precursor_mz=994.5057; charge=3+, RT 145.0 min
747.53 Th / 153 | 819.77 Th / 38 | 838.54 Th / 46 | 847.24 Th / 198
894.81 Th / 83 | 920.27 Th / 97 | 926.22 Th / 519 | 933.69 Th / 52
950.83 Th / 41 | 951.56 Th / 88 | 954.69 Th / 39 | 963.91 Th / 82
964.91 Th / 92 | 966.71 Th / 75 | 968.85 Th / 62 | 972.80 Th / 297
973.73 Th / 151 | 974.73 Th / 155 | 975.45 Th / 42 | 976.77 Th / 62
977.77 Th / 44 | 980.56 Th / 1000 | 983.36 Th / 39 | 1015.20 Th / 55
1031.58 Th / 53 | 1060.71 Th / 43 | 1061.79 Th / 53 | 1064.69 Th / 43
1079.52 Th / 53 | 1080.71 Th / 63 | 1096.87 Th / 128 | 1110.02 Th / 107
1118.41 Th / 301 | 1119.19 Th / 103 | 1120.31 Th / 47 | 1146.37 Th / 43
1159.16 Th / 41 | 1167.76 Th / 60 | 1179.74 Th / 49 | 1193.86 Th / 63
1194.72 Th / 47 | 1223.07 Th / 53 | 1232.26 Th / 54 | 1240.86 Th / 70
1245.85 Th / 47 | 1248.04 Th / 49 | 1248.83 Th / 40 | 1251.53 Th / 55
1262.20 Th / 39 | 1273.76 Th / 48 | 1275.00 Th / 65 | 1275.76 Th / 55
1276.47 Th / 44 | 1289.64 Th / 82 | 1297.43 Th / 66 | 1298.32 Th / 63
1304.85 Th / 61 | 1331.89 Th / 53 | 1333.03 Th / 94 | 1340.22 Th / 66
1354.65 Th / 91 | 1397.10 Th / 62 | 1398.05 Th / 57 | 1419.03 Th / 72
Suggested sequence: [+43.0058]-YPAYGNLVPRDIATREIFDVC[+57.0215]VNQK
Probability correct: 0.35
Lower-ranked matches: n/a
Peak assignments: y6 747.53, y14 2+ 847.24, y24 3+ 926.22, y18 2+ 1080.71, b19 2+ 1118.41, y10 1251.53, b11 1289.64, b23 2+ 1354.65

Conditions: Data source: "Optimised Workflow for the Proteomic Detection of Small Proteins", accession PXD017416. Sample organism: Bacillus subtilis subsp. subtilis str. 168. The proteins were cleaved with trypsin. The fragments were produced by CID. Fragments were measured at unit resolution, so match them within 0.5 m/z.